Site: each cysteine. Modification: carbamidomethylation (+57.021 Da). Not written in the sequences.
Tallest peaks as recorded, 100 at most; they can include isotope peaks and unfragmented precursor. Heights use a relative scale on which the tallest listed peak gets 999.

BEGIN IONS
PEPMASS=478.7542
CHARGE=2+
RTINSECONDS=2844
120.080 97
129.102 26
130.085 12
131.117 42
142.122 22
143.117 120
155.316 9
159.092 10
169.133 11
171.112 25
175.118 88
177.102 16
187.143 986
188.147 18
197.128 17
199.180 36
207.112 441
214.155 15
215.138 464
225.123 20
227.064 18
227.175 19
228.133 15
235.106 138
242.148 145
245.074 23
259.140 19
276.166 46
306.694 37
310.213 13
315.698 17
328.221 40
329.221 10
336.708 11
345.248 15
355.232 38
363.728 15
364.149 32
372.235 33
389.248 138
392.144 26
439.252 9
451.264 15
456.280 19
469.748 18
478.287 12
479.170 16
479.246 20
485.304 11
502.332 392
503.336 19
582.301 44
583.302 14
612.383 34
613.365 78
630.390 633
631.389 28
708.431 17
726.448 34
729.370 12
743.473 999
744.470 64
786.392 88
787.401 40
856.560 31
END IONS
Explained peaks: 175.118 -> y1 | 451.264 -> y3 | 582.301 -> y4 | 729.370 -> y5 | 786.392 -> y6 | 171.112 -> b2 | 228.133 -> b3 | 143.117 -> a2 | 469.748 -> prec-H2O^2 | 120.080 -> imm. F | 583.302 -> y4 isotope | 787.401 -> y6 isotope
Proposed sequence: GLGFMYIR - 90%
Modified residues: none | Formula: C45H69N11O10S | Precursor error: -1.2 ppm | Matched intensity: 10% | Cleavages seen: 5 of 7 | Neutral mass: 955.494 Da | Order not fixed by the main ion series: G1-L2, Y6-I7

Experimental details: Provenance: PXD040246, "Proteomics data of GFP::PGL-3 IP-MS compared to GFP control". Sample organism: Caenorhabditis elegans. Enzyme: trypsin. Tandem mass spectra were obtained on Orbitrap Exploris 480 by means of HCD fragmentation.